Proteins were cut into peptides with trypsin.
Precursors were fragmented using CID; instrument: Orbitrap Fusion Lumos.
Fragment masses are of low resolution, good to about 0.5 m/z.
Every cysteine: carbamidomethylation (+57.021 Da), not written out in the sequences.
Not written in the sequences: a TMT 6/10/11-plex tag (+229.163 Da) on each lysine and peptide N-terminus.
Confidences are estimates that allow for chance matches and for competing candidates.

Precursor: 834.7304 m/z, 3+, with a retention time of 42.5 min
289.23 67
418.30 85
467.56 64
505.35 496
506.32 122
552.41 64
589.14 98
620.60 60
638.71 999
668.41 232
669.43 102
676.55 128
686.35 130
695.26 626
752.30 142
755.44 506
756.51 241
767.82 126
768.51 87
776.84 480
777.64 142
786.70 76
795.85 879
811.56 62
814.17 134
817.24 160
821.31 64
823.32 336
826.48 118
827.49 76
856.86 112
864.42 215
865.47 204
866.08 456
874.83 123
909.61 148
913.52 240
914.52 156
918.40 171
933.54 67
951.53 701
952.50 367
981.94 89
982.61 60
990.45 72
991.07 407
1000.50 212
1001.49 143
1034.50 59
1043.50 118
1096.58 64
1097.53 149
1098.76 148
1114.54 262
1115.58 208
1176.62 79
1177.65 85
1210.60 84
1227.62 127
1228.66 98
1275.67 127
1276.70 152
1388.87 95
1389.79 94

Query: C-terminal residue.
That is arginine (R).

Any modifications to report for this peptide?
No modification to report.

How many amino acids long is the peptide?
It contains 21 residues.

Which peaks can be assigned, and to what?
289.23 -> y2, 418.30 -> y3, 505.35 -> y4, 506.32 -> y4 13C, 638.71 -> b10++, 668.41 -> y5, 669.43 -> y5 13C, 676.55 -> b4, 695.26 -> b11++, 752.30 -> b12++, 755.44 -> y6, 756.51 -> y6 13C, 776.84 -> y14++, 786.70 -> b13-H2O++, 795.85 -> b13++, 826.48 -> y7, 827.49 -> y7 13C, 864.42 -> b6, 874.83 -> b15++, 913.52 -> y8, 914.52 -> y8 13C, 918.40 -> b16++, 933.54 -> b7-H2O, 951.53 -> b7, 952.50 -> b7 13C, 982.61 -> y9-H2O, 990.45 -> b17-H2O++, 1000.50 -> y9, 1001.49 -> y9 13C, 1096.58 -> y10-H2O, 1097.53 -> y10-NH3, 1114.54 -> y10, 1115.58 -> y10 13C, 1176.62 -> b9, 1210.60 -> y11-NH3, 1227.62 -> y11, 1228.66 -> y11 13C, 1275.67 -> b10, 1388.87 -> b11, 1389.79 -> b11 13C

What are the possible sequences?
CGTQTSSPQVLNSSASYSENR
P(correct): 0.99

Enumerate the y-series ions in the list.
y2, y3, y4, y5, y6, y7, y8, y9, y10, y11 and y14.

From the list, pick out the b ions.
b4, b6, b7, b9, b10, b11, b12, b13, b15 and b16.

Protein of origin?
Zinc finger and BTB domain-containing protein 44 (ZBTB44, Q8NCP5), residues 198 to 218.

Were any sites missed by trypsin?
No missed cleavages.